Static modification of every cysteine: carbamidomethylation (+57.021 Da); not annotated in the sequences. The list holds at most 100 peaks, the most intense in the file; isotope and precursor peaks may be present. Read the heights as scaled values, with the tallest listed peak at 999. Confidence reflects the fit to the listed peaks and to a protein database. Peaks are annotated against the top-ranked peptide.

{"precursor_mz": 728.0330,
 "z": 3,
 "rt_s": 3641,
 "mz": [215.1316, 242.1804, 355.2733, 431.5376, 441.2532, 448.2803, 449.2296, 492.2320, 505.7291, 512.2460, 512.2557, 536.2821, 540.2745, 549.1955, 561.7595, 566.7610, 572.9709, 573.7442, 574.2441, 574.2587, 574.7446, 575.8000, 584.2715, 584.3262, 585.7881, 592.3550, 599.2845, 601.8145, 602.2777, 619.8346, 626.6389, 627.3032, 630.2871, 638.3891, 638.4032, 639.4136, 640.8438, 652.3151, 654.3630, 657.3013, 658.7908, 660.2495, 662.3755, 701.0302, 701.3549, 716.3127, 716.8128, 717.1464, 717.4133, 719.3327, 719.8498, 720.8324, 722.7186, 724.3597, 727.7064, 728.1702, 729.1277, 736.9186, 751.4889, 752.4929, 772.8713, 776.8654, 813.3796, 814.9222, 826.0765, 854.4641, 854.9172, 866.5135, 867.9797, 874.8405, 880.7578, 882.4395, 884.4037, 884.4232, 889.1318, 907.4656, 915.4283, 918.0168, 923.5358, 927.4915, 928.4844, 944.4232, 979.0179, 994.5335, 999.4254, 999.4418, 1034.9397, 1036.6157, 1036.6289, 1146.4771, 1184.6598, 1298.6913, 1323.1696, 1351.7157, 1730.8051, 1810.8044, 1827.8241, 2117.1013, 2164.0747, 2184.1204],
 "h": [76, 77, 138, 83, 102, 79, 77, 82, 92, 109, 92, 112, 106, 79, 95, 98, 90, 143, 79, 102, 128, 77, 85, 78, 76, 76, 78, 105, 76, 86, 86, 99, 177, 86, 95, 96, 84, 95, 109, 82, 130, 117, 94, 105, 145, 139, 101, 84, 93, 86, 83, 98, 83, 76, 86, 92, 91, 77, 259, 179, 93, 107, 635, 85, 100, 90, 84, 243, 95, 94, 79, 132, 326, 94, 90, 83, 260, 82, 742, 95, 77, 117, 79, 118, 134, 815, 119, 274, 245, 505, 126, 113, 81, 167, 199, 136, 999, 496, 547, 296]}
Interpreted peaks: 441.25 is y3+, 813.38 is y6+, 884.42 is y7+, 999.44 is y8+, 1146.48 is y9+, 573.74 is y9++, 630.29 is y10++, 658.79 is y11++, 716.31 is y12++, 1730.81 is y14+, 1827.82 is y15+, 355.27 is b3+, 638.40 is b5+, 751.49 is b6+, 866.51 is b7+, 923.54 is b8+, 1036.62 is b9+, 1298.69 is b11+, 1810.80 is y15-NH3+, 640.84 is b11-H2O++, 1351.72 is b12-H2O+, 512.26 is internal PWID, 574.24 is y9++ M+1, 716.81 is y12++ M+1, 752.49 is b6+ M+1
Ranked matches:
#1 KLLPWIDGLM(+15.99)DANEEFFK [99%]
Elemental formula: C102H152N22O29S
Calculated monoisotopic mass: 2181.0816 Da
Precursor error: -2.0 ppm
Matched intensity: 44%
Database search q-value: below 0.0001

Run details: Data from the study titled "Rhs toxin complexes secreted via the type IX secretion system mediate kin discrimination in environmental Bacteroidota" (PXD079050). Organism of origin: Chryseobacterium nematophagum. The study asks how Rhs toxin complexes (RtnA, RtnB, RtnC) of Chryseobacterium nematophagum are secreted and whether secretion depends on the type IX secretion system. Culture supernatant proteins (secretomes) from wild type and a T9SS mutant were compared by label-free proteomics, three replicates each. Sample details: material: culture supernatant (secreted proteins); time: overnight culture; extract: TCA precipitation. Proteins were digested with trypsin. Spectra were acquired on timsTOF HT.